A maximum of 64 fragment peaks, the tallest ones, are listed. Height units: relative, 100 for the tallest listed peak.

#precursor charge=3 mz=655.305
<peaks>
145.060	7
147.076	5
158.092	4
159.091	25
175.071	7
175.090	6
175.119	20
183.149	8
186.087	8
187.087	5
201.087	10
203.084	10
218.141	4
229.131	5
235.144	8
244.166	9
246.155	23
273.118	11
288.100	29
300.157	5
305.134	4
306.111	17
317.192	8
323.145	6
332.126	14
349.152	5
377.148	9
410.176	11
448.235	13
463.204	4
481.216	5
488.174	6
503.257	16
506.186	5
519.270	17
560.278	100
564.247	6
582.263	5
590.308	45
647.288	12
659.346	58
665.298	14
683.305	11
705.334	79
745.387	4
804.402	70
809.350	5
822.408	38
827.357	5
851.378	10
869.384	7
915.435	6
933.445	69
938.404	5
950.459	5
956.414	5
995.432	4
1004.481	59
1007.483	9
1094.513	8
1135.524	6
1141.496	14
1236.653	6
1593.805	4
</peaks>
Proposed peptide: NAHSATTWSGQYVGGAEAR selected as M+1 - 0.90
Elemental formula: C83H123N27O29
Calculated monoisotopic mass: 1961.8980 Da
Matched intensity: 59%
Bonds covered: 15 of 18
Precursor neutral mass: 1962.893 Da (M+1 peak)
Residues the ladder does not order: N1-A2, G15-E17
Peak identities:
560.278: y(6)+
804.402: y(8)-H2O+
933.445: y(9)-NH3+
659.346: y(7)+
822.408: y(8)+
159.091: imm. W
246.155: y(2)+
175.119: y(1)+
503.257: y(5)+
1141.496: b(11)+
665.298: b(7)-H2O+
683.305: b(7)+
273.118: internal SGQ
410.176: b(4)+
201.087: internal AE
851.378: b(8)-H2O+
1007.483: y(10)+
186.087: b(2)+
1094.513: y(11)+
869.384: b(8)+
145.060: internal SG
564.247: b(6)-H2O+
323.145: b(3)+
956.414: b(9)+
950.459: y(9)+
938.404: b(9)-H2O+
229.131: y(2)-NH3+
582.263: b(6)+
481.216: b(5)+
349.152: internal GQY
305.134: b(3)-H2O+
995.432: b(10)-H2O+
463.204: b(5)-H2O+
158.092: a(2)+

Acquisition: Taxon: Homo sapiens. Recorded for this sample: material: cells; extract: streptavidin pull-down of biotinylated proteins. The digesting enzyme was trypsin. Note that the instrument was Q Exactive HF. These are deconvoluted peaks, so an ion of higher charge, the precursor included, can appear at its 1+ m/z.